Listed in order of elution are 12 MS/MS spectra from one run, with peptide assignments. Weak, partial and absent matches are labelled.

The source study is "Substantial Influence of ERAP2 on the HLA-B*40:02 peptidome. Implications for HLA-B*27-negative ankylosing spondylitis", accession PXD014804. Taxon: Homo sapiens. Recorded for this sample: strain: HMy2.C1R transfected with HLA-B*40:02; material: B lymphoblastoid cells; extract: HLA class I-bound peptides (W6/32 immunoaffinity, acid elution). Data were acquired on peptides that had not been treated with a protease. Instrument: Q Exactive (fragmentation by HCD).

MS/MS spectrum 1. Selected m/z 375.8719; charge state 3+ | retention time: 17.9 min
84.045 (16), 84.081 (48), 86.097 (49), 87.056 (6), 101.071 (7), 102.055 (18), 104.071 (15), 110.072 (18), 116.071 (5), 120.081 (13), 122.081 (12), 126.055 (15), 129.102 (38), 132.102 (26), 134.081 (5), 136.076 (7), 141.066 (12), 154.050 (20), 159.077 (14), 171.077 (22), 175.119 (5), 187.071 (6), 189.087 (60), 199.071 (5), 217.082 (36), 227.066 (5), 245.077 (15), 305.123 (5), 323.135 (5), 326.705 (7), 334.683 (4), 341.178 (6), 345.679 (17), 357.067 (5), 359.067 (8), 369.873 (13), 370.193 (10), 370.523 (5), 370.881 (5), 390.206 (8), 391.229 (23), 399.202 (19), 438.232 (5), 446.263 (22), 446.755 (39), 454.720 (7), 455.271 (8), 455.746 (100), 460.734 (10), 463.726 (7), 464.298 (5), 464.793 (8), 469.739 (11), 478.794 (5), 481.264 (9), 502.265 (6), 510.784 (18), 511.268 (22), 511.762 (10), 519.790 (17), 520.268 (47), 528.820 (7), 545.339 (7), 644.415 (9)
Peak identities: immonium E-H2O (84.05), immonium K-NH3 (84.08), immonium L/I (86.10), immonium Q (101.07), immonium E (102.06), immonium H (110.07), y(1) (132.10), a(2) (189.09), b(2)-H2O (199.07), b(2) (217.08), precursor-H2O 3+ (369.87), precursor-NH3 3+ (370.19), y(7)-H2O 2+ (446.26), y(7)-NH3 2+ (446.76), y(7) 2+ (455.27), y(8)-H2O 2+ (510.78), y(8)-NH3 2+ (511.27), y(8) 2+ (519.79), y(4) (545.34), y(5) (644.42)
Top hit: SEQHVKREL
Estimated probability: 75%
Other candidates: other 25%

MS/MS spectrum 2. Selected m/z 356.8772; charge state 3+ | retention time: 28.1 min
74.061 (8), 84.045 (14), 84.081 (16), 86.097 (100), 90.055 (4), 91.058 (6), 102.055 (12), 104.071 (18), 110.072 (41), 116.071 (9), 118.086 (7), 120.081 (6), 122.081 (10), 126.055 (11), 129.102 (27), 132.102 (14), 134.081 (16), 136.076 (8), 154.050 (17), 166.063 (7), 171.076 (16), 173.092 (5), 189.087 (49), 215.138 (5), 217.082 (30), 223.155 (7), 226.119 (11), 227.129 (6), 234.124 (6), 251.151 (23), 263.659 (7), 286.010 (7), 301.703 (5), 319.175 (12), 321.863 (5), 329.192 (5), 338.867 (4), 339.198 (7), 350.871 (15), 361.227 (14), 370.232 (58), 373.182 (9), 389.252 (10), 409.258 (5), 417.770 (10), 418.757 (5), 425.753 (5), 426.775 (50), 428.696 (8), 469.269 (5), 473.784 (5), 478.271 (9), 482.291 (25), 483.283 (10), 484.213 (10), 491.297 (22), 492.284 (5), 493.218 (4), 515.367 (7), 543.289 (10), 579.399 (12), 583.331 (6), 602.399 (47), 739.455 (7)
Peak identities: immonium E-H2O (84.05), immonium K-NH3 (84.08), immonium L/I (86.10), immonium E (102.06), immonium H (110.07), y(1) (132.10), a(2) (189.09), b(2) (217.08), internal-LH-CO (223.16), internal-LH (251.15), y(5) 2+ (301.70), precursor-H2O 3+ (350.87), y(6)-H2O 2+ (361.23), y(6) 2+ (370.23), y(7)-H2O 2+ (417.77), y(7) 2+ (426.78), b(8) 2+ (469.27), y(8)-H2O 2+ (482.29), y(8) 2+ (491.30), y(4) (515.37), y(5) (602.40), y(6) (739.46)
Top hit: SELHSVRKL
Estimated probability: 99%
Formula: C46H81N15O14
Matched intensity: 61%

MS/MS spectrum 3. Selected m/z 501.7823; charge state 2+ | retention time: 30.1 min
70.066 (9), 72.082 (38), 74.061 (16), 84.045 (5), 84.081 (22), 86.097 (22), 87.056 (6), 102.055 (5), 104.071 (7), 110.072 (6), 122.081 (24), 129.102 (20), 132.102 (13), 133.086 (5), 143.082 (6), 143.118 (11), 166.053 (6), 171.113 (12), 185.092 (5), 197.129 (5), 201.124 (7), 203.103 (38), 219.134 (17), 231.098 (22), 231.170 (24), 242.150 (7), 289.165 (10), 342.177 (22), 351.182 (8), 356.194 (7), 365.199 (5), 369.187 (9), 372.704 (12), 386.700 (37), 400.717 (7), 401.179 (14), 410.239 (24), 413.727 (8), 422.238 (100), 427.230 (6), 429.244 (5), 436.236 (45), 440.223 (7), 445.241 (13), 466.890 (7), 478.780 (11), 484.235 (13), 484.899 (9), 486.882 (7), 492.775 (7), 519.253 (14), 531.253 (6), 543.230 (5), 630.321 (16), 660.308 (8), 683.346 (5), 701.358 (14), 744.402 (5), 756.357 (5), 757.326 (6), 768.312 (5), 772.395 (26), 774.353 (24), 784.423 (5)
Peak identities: immonium V (72.08), immonium T (74.06), immonium E-H2O (84.05), immonium K-NH3 (84.08), immonium L/I (86.10), immonium E (102.06), y(1) (132.10), y(2) (231.17), internal-AAV (242.15), b(6)-H2O 2+ (342.18), b(6) 2+ (351.18), b(7) 2+ (386.70), b(3) (401.18), b(8)-H2O 2+ (427.23), b(8) 2+ (436.24), precursor-H2O 2+ (492.78), b(5) (630.32), b(6)-H2O (683.35), b(6) (701.36), a(7) (744.40), b(7) (772.40)
Top hit: REDTKAAVL
Estimated probability: 85%
Other candidates: other 15%
Formula: C42H75N13O15
Matched intensity: 40%

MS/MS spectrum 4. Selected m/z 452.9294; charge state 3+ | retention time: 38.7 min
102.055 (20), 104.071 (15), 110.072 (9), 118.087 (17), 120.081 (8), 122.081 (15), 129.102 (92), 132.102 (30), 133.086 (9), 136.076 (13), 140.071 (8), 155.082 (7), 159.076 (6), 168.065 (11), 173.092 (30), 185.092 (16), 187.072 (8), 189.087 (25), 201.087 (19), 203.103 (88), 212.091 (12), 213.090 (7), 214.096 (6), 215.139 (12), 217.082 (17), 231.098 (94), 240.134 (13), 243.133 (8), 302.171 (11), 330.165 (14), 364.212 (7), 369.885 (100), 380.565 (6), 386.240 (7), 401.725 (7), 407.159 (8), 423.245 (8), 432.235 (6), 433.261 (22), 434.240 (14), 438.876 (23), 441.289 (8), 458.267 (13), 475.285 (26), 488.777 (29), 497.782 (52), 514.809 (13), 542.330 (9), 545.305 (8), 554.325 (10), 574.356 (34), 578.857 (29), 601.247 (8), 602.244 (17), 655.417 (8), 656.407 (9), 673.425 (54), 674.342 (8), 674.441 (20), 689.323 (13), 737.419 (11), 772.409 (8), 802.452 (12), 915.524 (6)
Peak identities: immonium E (102.06), y(1) (132.10), a(2) (173.09), b(2) (201.09), y(9) 3+ (386.24), y(6) 2+ (401.73), y(7) 2+ (458.27), y(8) 2+ (514.81), y(4) (545.31), y(9) 2+ (578.86), y(5) (674.34), y(7) (915.52)
Top hit: AEKILKEQERL
Estimated probability: 90%
Formula: C59H105N17O19
Matched intensity: 15%

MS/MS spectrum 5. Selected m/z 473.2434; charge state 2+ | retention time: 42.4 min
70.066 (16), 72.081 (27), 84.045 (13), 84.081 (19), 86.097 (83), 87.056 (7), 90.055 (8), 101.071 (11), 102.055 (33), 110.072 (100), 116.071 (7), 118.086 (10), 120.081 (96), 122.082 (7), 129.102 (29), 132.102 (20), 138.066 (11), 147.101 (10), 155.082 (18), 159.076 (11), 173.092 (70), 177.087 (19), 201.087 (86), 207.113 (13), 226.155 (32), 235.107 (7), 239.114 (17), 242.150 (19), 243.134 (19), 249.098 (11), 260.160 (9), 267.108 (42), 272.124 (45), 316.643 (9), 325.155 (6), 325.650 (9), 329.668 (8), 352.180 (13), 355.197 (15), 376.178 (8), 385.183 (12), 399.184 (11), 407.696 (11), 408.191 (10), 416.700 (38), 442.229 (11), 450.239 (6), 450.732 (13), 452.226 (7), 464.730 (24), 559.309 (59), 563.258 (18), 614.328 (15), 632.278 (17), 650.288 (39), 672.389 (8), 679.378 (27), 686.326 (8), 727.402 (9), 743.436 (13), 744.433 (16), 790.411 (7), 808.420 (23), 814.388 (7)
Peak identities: immonium E-H2O (84.05), immonium K-NH3 (84.08), immonium L/I (86.10), immonium Q (101.07), immonium E (102.06), immonium H (110.07), immonium F (120.08), y(1) (132.10), a(2) (239.11), y(2)-H2O (242.15), y(2)-NH3 (243.13), b(2)-H2O (249.10), y(2) (260.16), b(2) (267.11), b(7)-NH3 2+ (399.18), b(7) 2+ (407.70), b(4) (452.23), precursor-NH3 2+ (464.73), y(6) (679.38), b(6) (686.33), y(7)-H2O (790.41), y(7) (808.42), b(7) (814.39)
Top hit: HEGKSFQL
Estimated probability: 99%
Formula: C42H64N12O13
Matched intensity: 44%

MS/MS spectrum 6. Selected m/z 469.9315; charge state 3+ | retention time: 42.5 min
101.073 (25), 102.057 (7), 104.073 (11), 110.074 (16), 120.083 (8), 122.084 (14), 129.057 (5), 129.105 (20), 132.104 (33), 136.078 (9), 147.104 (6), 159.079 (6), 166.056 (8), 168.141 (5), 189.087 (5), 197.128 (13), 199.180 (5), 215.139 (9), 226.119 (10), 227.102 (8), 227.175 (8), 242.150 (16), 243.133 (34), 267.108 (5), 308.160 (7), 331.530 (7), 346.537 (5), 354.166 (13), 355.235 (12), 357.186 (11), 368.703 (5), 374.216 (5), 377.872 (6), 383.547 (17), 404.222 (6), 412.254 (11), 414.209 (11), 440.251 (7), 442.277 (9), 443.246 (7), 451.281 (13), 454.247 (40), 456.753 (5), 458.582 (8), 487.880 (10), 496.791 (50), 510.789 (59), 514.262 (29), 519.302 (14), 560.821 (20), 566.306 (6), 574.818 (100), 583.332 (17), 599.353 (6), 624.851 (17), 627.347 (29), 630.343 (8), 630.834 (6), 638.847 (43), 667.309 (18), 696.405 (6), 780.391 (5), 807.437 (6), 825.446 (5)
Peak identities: none
Top hit: no peptide assigned

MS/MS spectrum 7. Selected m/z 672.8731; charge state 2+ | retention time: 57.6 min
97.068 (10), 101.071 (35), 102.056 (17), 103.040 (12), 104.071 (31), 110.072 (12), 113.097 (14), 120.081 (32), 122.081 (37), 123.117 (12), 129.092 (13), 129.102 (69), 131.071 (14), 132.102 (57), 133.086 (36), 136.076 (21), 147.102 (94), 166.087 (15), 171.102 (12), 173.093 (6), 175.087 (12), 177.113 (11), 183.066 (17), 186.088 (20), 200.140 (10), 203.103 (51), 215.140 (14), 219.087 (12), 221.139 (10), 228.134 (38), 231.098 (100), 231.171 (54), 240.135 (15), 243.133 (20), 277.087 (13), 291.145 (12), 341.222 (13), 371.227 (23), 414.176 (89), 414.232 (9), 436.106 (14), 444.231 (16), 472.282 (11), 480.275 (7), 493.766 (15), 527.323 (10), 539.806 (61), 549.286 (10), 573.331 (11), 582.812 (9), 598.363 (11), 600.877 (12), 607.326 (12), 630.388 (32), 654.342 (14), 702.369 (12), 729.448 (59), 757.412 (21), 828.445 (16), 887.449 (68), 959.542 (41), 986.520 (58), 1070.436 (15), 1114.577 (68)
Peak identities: immonium Q (101.07), immonium E (102.06), y(1) (132.10), y(2) (231.17), b(2)-H2O (240.14), y(3)-H2O (341.22), b(3) (371.23), b(8) 2+ (444.23), b(4) (472.28), b(9) 2+ (493.77), b(10)-NH3 2+ (549.29), b(5) (573.33), b(11) 2+ (607.33), b(6) (702.37), b(8) (887.45), b(9) (986.52), b(10) (1114.58)
Top hit: KEITTEGQVQVL
Estimated probability: 99%
Formula: C58H101N15O21
Matched intensity: 29%

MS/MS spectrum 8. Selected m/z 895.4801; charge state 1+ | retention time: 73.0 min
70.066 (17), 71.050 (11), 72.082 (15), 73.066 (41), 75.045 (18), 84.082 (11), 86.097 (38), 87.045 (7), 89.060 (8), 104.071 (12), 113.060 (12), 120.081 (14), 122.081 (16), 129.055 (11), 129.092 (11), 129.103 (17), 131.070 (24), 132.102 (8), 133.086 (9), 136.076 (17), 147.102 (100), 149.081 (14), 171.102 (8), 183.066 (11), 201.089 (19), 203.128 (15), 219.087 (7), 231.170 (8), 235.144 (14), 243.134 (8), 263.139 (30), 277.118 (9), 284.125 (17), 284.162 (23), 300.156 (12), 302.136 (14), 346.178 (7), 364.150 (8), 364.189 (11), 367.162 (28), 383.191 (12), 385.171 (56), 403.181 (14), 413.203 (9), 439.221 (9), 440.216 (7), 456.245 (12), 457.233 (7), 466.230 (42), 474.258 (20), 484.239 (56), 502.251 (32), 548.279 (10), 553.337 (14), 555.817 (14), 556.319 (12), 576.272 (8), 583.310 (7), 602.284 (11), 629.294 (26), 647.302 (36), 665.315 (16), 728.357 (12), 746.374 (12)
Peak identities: immonium V (72.08), immonium L/I (86.10), y(1) (132.10), immonium Y (136.08), b(2) (201.09), y(2) (231.17), b(3) (302.14), internal-TVY-H2O (346.18), internal-TVY (364.19), b(4)-H2O (385.17), b(4) (403.18), a(5) (474.26), b(5)-H2O (484.24), b(5) (502.25), b(6)-H2O (647.30), b(6) (665.32), b(7)-H2O (746.37)
Top hit: AETTVYVI
Estimated probability: 95%
Formula: C41H66N8O14
Matched intensity: 33%

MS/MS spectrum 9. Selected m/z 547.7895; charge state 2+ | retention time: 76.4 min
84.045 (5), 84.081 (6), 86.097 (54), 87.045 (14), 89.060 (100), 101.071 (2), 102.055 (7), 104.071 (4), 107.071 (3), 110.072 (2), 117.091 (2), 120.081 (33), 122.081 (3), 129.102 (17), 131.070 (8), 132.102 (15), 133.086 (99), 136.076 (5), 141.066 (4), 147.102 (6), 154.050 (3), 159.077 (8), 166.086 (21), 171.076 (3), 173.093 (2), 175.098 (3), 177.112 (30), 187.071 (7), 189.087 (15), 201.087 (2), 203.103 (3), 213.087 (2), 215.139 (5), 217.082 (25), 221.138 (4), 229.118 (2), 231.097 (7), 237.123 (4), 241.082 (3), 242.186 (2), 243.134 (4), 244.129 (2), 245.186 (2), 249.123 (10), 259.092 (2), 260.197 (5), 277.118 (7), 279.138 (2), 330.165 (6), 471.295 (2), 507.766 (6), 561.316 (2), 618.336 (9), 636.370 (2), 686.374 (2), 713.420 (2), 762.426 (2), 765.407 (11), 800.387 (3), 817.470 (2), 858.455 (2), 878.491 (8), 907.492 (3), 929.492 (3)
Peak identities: immonium E-H2O (84.05), immonium K-NH3 (84.08), immonium L/I (86.10), immonium E (102.06), immonium F (120.08), y(1) (166.09), a(2) (189.09), b(2) (217.08), y(2) (237.12), b(3) (330.17), y(6) (636.37), y(7) (765.41), b(8) (858.46), y(8) (878.49), b(9) (929.49)
Top hit: SEIEKLSAAF
Estimated probability: 80%
Other candidates: other 20%

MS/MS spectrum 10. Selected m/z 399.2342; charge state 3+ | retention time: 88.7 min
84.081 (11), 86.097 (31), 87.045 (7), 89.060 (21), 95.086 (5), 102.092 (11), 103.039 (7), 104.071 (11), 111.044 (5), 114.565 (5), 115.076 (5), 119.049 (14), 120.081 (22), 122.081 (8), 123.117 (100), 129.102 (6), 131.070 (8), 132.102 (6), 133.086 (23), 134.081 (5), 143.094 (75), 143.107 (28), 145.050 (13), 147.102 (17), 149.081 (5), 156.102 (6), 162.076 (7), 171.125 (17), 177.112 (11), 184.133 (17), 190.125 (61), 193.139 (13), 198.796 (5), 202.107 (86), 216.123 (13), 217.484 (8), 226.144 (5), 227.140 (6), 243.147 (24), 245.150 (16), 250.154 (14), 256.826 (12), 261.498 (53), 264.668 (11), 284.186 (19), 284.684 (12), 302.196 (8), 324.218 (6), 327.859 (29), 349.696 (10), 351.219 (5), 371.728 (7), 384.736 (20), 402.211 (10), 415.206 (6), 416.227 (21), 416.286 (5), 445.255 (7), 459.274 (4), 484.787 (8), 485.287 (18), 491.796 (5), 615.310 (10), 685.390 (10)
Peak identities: none
Top hit: no confident match

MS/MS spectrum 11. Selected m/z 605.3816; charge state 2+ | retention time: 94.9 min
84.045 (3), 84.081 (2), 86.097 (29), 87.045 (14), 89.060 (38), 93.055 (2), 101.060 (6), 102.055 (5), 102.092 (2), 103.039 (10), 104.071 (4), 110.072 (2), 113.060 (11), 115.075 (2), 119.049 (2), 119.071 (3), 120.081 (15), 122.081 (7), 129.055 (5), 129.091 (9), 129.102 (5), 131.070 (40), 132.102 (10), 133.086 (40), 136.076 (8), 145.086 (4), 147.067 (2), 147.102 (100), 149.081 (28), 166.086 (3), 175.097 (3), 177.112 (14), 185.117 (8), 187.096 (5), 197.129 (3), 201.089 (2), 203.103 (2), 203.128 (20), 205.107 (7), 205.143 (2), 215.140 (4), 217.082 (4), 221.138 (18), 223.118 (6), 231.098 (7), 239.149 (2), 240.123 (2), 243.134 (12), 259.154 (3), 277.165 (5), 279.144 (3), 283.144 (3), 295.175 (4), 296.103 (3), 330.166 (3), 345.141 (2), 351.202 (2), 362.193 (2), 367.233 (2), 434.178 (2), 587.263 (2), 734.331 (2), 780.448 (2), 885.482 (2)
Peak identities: none
Top hit: not identified

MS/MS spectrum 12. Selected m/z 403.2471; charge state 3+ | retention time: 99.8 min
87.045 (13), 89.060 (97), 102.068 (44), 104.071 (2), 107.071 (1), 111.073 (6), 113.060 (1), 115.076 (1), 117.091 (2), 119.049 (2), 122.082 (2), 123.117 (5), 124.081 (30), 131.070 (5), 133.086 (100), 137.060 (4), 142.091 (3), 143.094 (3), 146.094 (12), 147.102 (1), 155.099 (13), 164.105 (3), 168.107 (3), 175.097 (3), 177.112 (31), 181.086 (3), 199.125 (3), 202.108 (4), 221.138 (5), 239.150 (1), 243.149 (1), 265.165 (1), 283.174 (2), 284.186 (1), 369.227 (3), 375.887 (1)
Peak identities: none
Top hit: unassigned